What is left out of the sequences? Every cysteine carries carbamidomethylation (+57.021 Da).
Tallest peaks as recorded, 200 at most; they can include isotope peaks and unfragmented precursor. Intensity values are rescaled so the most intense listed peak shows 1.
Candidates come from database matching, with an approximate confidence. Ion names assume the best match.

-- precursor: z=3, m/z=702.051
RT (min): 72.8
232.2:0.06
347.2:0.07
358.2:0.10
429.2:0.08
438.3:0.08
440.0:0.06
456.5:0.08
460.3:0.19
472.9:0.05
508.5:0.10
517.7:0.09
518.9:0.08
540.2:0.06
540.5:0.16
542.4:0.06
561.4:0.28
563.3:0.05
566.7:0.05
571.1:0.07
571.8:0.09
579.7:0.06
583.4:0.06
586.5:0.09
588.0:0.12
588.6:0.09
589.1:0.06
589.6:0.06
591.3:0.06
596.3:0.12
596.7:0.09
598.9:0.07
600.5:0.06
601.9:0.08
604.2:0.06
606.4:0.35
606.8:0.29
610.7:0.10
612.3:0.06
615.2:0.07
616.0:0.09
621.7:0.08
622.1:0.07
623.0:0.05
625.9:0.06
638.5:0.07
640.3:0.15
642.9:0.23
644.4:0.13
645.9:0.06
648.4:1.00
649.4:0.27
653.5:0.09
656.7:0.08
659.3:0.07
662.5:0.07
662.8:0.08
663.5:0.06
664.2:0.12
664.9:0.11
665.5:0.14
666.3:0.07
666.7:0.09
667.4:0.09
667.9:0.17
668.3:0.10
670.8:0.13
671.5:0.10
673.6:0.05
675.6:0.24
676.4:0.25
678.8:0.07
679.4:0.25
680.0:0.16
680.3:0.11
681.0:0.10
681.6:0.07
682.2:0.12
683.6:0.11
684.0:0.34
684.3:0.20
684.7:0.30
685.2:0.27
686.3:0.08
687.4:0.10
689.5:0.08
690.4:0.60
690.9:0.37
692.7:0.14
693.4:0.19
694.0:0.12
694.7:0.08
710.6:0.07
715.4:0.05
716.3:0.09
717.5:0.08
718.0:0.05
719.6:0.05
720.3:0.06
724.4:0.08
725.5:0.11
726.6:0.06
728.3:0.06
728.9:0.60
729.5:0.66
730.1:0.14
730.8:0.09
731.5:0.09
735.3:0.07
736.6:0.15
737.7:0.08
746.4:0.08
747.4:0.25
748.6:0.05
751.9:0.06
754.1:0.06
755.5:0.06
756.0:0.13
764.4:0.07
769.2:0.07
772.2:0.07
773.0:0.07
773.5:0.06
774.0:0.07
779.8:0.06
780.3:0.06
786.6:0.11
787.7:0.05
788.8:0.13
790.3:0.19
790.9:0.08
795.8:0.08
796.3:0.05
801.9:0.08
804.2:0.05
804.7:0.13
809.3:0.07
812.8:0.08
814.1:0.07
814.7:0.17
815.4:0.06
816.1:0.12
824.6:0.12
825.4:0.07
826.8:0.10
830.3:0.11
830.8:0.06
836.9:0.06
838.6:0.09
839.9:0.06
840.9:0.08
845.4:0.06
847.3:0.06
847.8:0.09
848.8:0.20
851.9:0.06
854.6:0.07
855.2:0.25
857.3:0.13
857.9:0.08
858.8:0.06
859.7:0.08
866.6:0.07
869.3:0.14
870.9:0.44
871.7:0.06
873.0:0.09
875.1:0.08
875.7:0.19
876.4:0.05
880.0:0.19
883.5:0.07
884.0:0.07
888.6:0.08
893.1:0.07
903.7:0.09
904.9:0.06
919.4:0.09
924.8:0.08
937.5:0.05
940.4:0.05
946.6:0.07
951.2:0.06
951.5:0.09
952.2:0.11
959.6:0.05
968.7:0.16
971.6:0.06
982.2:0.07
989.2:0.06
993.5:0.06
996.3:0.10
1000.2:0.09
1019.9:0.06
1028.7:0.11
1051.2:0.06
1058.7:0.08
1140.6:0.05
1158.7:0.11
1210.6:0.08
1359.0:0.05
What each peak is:
232.2: y2
347.2: y3
460.3: y4
561.4: y5
648.4: y6
649.4: y6 isotope
679.4: b13++
728.9: b14++
736.6: b7
737.7: b7 isotope
747.4: y7
748.6: y7 isotope
870.9: b17-H2O++
875.7: y8
946.6: y9
996.3: y19++
1158.7: b11
1210.6: y11
Assignment: IPLVEALTGYTAQVSTLDGR (confidence 90%)
Modifications: none
Monoisotopic mass: 2103.1212 Da
Cleavages seen: 11 of 19

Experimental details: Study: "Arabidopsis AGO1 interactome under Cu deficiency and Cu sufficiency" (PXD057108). The sample analysed here came from Arabidopsis thaliana. The sample: strain: Col-0; material: seedlings; time: 12 days growth; extract: Strep-Tactin affinity purification of TST-AGO1 complexes. The digesting enzyme was trypsin. Instrument = Orbitrap Fusion; fragmentation = CID. The fragment scans are low resolution (about ±0.5 m/z).